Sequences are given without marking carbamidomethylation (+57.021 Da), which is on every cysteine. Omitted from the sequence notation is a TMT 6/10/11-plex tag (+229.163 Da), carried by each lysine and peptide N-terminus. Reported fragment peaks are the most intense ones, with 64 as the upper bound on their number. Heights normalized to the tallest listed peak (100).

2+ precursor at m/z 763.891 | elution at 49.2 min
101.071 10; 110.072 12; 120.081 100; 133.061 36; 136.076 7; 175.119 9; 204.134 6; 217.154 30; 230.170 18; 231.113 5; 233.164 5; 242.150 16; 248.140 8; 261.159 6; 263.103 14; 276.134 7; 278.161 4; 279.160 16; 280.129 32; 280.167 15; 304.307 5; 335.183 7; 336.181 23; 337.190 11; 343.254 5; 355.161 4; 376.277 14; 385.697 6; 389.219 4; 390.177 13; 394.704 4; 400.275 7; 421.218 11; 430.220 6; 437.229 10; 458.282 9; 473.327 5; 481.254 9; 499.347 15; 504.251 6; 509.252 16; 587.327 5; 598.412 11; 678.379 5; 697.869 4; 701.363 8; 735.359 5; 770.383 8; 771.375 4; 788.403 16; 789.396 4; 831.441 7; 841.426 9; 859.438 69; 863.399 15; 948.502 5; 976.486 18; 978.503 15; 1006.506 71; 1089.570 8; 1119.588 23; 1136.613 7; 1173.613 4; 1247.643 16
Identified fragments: 133.06 = y1+ +N, 280.13 = y2+ +F, 343.25 = b1+ +L, 458.28 = b2+ +D, 587.33 = b3+ +E, 701.36 = b4+ +N, 788.40 = b5+ +S, 859.44 = b6+ +A, 1006.51 = b7+ +F, 1119.59 = b8+ +L, 1247.64 = b9+ +Q, 263.10 = y2-NH3+, 390.18 = y3-H2O+, 504.25 = y4-NH3+, 770.38 = b5-H2O+, 771.38 = b5-NH3+, 841.43 = b6-H2O+, 831.44 = a6+, 233.16 = FL-CO internal, 242.15 = LQ internal, 248.14 = QF-CO internal, 261.16 = FL internal, 276.13 = QF internal, 389.22 = FLQ internal, 101.07 = immonium Q, 120.08 = immonium F, 230.17 = cleaved tag
Putative peptide: LDENSAFLQFN
Match confidence: confident
Close rivals: none in contention
PTMs: only the fixed ones | Formula: C66[13C]4H104N15[15N]O22 | Intensity explained: 59% | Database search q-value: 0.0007 | Observed mass: 1525.767 Da

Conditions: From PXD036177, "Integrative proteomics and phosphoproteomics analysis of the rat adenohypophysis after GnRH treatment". The sample is from Rattus norvegicus. Recorded for this sample: material: adenohypophysis; multiplexed conditions: negative control and GnRH (gonadorelin) treated. Enzyme used for proteolysis: trypsin. Spectra were acquired by HCD fragmentation; the instrument was Q Exactive HF.